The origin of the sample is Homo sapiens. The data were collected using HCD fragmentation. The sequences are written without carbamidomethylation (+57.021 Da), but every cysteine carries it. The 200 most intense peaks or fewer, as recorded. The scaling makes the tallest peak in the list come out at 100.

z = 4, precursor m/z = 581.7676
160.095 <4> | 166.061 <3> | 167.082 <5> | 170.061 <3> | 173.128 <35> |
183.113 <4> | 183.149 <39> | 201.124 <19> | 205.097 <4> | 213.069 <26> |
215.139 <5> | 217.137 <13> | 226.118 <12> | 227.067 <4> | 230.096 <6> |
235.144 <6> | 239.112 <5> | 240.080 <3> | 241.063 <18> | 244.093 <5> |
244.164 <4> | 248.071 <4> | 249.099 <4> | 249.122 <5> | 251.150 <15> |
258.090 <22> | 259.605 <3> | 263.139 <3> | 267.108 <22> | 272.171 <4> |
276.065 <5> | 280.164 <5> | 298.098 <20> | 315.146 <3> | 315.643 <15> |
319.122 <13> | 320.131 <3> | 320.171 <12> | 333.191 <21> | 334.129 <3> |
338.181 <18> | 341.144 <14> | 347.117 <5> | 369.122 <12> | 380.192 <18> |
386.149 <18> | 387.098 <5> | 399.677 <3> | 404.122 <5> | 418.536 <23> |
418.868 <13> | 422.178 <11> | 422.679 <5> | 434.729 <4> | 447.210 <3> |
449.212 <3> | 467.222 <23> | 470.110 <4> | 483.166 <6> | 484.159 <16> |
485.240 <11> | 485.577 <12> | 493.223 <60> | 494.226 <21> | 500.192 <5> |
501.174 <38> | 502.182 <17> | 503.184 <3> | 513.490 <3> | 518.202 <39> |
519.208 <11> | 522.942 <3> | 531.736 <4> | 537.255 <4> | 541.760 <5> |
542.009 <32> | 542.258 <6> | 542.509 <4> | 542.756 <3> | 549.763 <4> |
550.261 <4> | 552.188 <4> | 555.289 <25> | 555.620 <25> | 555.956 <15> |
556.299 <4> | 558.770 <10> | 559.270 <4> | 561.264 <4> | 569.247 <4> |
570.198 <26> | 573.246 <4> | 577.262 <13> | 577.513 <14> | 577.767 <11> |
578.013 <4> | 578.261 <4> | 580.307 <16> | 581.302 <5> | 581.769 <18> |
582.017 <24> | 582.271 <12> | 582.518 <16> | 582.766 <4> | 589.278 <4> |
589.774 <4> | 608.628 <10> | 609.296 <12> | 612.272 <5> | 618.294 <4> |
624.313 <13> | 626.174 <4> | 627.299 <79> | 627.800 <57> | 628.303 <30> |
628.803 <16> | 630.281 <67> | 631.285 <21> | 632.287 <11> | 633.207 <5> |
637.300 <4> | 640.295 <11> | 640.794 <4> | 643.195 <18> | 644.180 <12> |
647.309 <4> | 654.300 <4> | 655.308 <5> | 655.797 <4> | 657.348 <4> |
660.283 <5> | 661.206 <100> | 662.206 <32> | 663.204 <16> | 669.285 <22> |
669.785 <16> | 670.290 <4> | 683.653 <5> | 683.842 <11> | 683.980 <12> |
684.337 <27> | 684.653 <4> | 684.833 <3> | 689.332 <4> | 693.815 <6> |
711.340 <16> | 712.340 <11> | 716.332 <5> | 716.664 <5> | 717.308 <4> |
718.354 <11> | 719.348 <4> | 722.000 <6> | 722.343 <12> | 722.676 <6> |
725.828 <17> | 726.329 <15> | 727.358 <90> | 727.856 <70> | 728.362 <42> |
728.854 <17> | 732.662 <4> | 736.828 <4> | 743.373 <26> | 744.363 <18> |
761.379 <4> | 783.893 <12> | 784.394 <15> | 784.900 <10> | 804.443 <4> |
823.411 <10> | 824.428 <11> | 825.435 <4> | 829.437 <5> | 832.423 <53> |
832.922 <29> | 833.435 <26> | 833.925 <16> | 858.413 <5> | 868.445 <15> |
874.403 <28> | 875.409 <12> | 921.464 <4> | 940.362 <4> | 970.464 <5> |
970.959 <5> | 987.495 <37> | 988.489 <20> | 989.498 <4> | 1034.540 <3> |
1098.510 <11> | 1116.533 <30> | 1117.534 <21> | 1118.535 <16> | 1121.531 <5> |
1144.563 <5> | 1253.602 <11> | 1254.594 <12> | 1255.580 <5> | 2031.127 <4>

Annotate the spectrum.
661.206: b5, 727.358: y11++, 627.299: y9++, 727.856: y11++ isotope, 630.281: y4, 493.223: y3, 627.800: y9++ isotope, 832.423: y13++, 728.362: y11++ 2nd isotope, 501.174: b4, 987.495: y7, 173.128: internal IS-CO, 662.206: b5 isotope, 628.303: y9++ 2nd isotope, 1116.533: y8, 832.922: y13++ isotope, 874.403: y6, 743.373: y5, 555.620: y13+++ isotope, 555.289: y13+++, 582.017: precursor++++ isotope, 418.536: y9+++, 467.222: internal SLHE, 258.090: b2, 669.285: b11++, 267.108: internal HE, 631.285: y4 isotope, 1117.534: y8 isotope, 494.226: y3 isotope, 333.191: y2, 298.098: internal HC, 201.124: internal IS, 386.149: b3, 581.769: precursor++++, 643.195: b5-H2O, 380.192: internal LHE, 338.181: internal SLH, 502.182: b4 isotope, 725.828: b12++, 1118.535: y8 2nd isotope, 582.518: precursor++++ 3rd isotope, 663.204: b5 2nd isotope, 628.803: y9++ 3rd isotope, 669.785: b11++ isotope, 315.643: y4++, 784.394: y12++ isotope, 251.150: internal LH, 555.956: y13+++ 2nd isotope, 726.329: b12++ isotope, 577.513: precursor-NH3++++, 341.144: internal PQD, 577.262: precursor-H2O++++, 319.122: internal CW-CO, 418.868: y9+++ isotope, 644.180: b5-NH3, 369.122: b3-NH3, 783.893: y12++, 485.577: y11+++ isotope, 320.171: internal SLH-H2O, 875.409: y6 isotope, 226.118: internal PQ, 582.271: precursor++++ 2nd isotope, 577.767: precursor-NH3++++ isotope, 1098.510: y8-H2O, 718.354: y11-H2O++, 1253.602: y9, 683.842: y10++, 485.240: y11+++, 632.287: y4 2nd isotope, 558.770: y8++, 608.628: y14+++, 823.411: y13-H2O++, 784.900: y12++ 2nd isotope, 230.096: a2, 722.000: y17+++, 483.166: b4-H2O, 541.760: y17++++, 660.283: b11-H2O++, 970.464: y7-NH3, 239.112: internal HE-CO, 347.117: internal CW, 612.272: y4-H2O, 244.093: internal QD, 404.122: internal QDC, 633.207: a5, 276.065: internal DC, 249.099: internal HE-H2O, 578.013: precursor-NH3++++ 2nd isotope, 559.270: y8++ isotope, 670.290: b11++ 2nd isotope, 717.308: b12-NH3++, 183.113: internal IS-H2O, 578.261: precursor-NH3++++ 3rd isotope, 549.763: y8-H2O++, 940.362: b8-H2O, 248.071: internal DC-CO, 550.261: y8-H2O++ isotope, 618.294: y9-H2O++, 240.080: b2-H2O, 503.184: b4 2nd isotope, 522.942: y12+++

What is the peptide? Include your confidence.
{"CPQDCPISLHELMIHCWK": "very strong"}